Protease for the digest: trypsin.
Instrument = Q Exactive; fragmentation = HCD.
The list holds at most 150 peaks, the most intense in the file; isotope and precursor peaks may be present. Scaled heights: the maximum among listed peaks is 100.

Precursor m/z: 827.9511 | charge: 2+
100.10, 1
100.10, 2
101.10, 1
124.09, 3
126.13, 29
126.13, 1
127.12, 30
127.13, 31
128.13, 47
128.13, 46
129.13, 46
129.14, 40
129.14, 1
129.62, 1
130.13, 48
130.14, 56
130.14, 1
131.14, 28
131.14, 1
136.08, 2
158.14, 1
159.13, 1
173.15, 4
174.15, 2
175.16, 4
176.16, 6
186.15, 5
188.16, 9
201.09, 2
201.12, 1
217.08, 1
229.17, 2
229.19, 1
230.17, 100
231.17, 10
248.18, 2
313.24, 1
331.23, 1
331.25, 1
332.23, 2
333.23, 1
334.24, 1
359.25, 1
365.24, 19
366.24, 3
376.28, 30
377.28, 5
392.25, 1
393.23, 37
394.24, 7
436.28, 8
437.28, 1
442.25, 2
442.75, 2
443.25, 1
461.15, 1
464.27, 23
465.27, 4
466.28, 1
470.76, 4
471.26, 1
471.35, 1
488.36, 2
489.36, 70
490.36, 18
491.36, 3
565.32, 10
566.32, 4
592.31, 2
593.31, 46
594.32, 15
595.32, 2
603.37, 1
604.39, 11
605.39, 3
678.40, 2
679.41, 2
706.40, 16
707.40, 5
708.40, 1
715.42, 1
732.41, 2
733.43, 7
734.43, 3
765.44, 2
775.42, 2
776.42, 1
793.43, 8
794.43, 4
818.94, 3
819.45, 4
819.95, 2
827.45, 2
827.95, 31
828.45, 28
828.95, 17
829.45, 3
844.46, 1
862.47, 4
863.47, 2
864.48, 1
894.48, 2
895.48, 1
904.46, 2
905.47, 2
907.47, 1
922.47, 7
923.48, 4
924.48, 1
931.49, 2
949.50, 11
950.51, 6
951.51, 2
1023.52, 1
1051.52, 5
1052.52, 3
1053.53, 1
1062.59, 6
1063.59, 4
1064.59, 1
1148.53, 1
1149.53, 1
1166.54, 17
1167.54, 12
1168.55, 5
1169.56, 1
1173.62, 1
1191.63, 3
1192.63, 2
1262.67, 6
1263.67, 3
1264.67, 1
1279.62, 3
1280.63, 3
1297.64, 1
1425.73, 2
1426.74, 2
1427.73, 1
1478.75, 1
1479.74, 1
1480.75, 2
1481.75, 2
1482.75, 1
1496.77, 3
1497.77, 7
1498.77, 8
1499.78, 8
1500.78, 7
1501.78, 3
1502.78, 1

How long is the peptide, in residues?
A total of 10 residues.

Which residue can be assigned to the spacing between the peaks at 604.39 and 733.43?
Delta = 129.04; match: glutamate (E) (residue mass 129.04).

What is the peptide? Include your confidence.
(tmt)-YAELSEEDLK(tmt)
P(correct): 0.99

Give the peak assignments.
230.17 = tag ion, 489.36 = y2, 130.14 = reporter ion, 130.13 = reporter ion, 128.13 = reporter ion, 129.13 = reporter ion, 128.13 = reporter ion, 593.31 = b3, 129.14 = reporter ion, 393.23 = b1, 827.95 = p²⁺, 127.13 = reporter ion, 376.28 = y1, 127.12 = reporter ion, 126.13 = reporter ion, 828.45 = p²⁺ M+1, 131.14 = reporter ion, 464.27 = b2, 365.24 = a1, 490.36 = y2 M+1, 1166.54 = b8, 828.95 = p²⁺ M+2, 706.40 = b4, 594.32 = b3 M+1, 1167.54 = b8 M+1, 949.50 = y6, 604.39 = y3, 565.32 = a3, 231.17 = tag ion M+1, 436.28 = a2, 793.43 = b5, 733.43 = y4, 922.47 = b6, 394.24 = b1 M+1, 950.51 = y6 M+1, 1262.67 = y9, 1062.59 = y7, 377.28 = y1 M+1, 1051.52 = b7, 707.40 = b4 M+1, 1168.55 = b8 M+2, 465.27 = b2 M+1, 1063.59 = y7 M+1, 794.43 = b5 M+1, 862.47 = y5, 819.45 = p-H2O²⁺ M+1, 923.48 = b6 M+1, 566.32 = a3 M+1, 366.24 = a1 M+1, 1191.63 = y8, 1052.52 = b7 M+1, 829.45 = p²⁺ M+3, 1263.67 = y9 M+1, 605.39 = y3 M+1, 734.43 = y4 M+1, 1279.62 = b9, 1280.63 = b9 M+1, 491.36 = y2 M+2, 818.94 = p-H2O²⁺, 904.46 = b6-H2O, 201.09 = internal-AE, 775.42 = b5-H2O, 678.40 = a4, 595.32 = b3 M+2, 819.95 = p-H2O²⁺ M+2, 1192.63 = y8 M+1, 679.41 = a4 M+1, 863.47 = y5 M+1, 951.51 = y6 M+2, 931.49 = y6-H2O, 765.44 = a5, 905.47 = b6-H2O M+1, 894.48 = a6, 136.08 = immonium Y, 844.46 = y5-H2O, 715.42 = y4-H2O, 437.28 = a2 M+1, 1064.59 = y7 M+2, 1023.52 = a7, 1264.67 = y9 M+2, 359.25 = y1-NH3, 217.08 = internal-SE, 1169.56 = b8 M+3, 131.14 = reporter ion, 895.48 = a6 M+1, 130.14 = reporter ion, 1148.53 = b8-H2O, 776.42 = b5-H2O M+1, 126.13 = reporter ion, 461.15 = internal-SEED, 708.40 = b4 M+2, 129.14 = reporter ion, 471.35 = y2-H2O, 924.48 = b6 M+2, 1053.53 = b7 M+2, 1173.62 = y8-H2O, 466.28 = b2 M+2, 201.12 = internal-LS, 864.48 = y5 M+2, 1149.53 = b8-H2O M+1

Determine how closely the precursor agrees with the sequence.
Error +0.6 ppm vs. calculated m/z 827.9506.